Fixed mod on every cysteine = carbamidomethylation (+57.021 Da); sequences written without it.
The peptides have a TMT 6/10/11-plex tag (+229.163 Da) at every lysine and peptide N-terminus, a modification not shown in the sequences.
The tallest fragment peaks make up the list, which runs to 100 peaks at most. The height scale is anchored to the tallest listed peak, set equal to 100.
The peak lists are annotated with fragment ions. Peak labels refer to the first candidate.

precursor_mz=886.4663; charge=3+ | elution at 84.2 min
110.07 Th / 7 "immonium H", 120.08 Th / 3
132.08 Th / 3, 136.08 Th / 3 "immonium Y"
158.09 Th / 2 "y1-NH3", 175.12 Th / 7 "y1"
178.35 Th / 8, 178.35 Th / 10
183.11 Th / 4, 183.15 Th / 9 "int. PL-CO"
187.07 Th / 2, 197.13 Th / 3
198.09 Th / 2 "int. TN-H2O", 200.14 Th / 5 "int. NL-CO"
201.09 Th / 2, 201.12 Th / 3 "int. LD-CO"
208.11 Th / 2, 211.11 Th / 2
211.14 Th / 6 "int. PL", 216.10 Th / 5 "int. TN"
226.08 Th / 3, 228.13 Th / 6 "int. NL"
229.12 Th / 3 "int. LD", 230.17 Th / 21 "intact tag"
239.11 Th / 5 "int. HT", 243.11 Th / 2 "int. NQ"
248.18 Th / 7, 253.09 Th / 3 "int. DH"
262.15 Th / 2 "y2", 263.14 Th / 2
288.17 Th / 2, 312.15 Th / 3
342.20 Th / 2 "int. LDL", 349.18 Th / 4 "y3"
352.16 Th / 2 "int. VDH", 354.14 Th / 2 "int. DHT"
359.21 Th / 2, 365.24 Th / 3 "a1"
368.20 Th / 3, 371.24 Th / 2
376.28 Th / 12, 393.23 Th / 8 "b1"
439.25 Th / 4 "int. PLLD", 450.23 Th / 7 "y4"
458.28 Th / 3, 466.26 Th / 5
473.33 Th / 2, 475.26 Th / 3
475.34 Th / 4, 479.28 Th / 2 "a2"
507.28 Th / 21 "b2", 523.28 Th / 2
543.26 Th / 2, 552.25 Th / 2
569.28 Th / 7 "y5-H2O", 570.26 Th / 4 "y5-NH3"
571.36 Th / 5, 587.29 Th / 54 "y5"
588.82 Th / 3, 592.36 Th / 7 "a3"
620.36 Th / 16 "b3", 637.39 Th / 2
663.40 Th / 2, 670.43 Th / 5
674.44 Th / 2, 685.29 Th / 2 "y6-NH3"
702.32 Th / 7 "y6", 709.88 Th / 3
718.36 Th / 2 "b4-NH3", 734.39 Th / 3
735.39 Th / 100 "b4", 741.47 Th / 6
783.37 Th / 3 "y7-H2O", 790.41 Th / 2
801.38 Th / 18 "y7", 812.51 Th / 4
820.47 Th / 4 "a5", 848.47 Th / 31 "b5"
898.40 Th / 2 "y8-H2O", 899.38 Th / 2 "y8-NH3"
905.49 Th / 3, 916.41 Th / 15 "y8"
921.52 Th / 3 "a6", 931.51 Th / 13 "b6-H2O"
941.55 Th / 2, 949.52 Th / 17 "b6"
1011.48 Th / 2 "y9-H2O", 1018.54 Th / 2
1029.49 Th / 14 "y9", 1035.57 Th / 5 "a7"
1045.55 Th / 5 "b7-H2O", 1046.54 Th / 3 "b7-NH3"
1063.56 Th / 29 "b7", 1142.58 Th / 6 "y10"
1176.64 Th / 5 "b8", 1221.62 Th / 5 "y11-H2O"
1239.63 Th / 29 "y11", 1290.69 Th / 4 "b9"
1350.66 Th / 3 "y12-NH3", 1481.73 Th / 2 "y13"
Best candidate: YNLDLTNLNQPLLDVDHTSSR (prob. 0.90)
Precursor error: +4.2 ppm | Share of listed intensity explained: 80% | Observed mass: 2656.377 Da | Stretches of unproven order: none

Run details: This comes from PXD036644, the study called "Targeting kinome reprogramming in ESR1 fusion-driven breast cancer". Species listed for the study: Homo sapiens and Mus musculus. The study profiles proteome, phosphoproteome and enriched kinome of estrogen receptor-positive breast cancer patient-derived xenograft tumors, including ESR1 fusion-driven models, to find kinase reprogramming that could be targeted. Tumors were compared in multiplexed TMT experiments with deep fractionation and by targeted kinobead assays. Sample details: material: patient-derived xenograft tumor; clinical group: ER-positive breast cancer; fraction: 05. The proteins were cleaved with trypsin. MS2 spectra: HCD, acquired on LTQ Orbitrap.